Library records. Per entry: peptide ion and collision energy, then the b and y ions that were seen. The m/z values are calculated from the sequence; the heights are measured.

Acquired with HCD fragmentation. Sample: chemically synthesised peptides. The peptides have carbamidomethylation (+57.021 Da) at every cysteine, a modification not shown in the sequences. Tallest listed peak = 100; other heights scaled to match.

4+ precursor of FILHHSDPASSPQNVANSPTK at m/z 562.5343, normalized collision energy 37
-----
• 617.325/100 [y6]
• 345.213/57 [y3]
• 850.421/48 [b7]
• 544.271/36 [b15+++]
• 509.759/30 [b9++]
• 830.437/30 [y8]
• 425.714/29 [b7++]
• 432.245/27 [y4]
• 474.240/27 [b8++]
• 546.288/27 [y5]
• 851.421/24 [b16++]
• 716.394/21 [y7]
• 261.160/16 [b2]
• 553.275/13 [b10++]
• 147.113/12 [y1]
• 596.791/12 [b11++]
• 1018.510/11 [b9]
• 248.160/10 [y2]
• 648.362/8 [b5]
• 528.278/6 [y10++]
• 1192.575/6 [b11]
• 511.303/5 [b4]
• 709.347/5 [b13++]
• 735.394/5 [b6]
• 511.248/4 [b14+++]
• 1105.542/3 [b10]
• 374.244/2 [b3]
• 766.368/2 [b14++]
• 947.473/2 [b8]
• 958.495/2 [y9]
• 667.326/1 [b19+++]
-----

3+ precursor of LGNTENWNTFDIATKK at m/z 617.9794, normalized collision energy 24
-----
• 869.923/100 [y15++]
• 841.413/63 [y14++]
• 784.391/36 [y13++]
• 733.867/27 [y12++]
• 171.113/19 [b2]
• 669.346/16 [y11++]
• 675.404/11 [y6]
• 822.472/8 [y7]
• 285.156/7 [b3]
• 923.520/7 [y8]
• 447.293/5 [y4]
• 560.377/5 [y5]
• 1037.563/5 [y9]
• 386.203/4 [b4]
• 462.263/4 [y8++]
• 280.692/3 [y5++]
• 376.255/3 [y3]
• 411.740/3 [y7++]
• 515.246/3 [b5]
• 519.285/3 [y9++]
• 629.289/3 [b6]
• 147.113/1 [y1]
• 275.208/1 [y2]
• 853.413/1 [b15++]
• 1223.642/1 [y10]
• 1292.554/1 [b11]
• 1337.685/1 [y11]
-----

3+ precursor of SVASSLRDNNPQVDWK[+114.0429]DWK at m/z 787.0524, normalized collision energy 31
-----
• 1044.507/100 [b10]
• 1087.025/81 [y17++]
• 187.108/73 [b2]
• 333.192/54 [y2]
• 991.463/52 [y6]
• 1090.532/43 [y7]
• 1051.506/37 [y16++]
• 876.436/36 [y5]
• 658.325/32 [y9++]
• 690.357/24 [y4]
• 147.113/23 [y1]
• 448.219/21 [y3]
• 258.145/18 [b3]
• 930.464/11 [b9]
• 1007.990/11 [y15++]
• 522.757/8 [b10++]
• 964.474/8 [y14++]
• 571.283/7 [b11++]
-----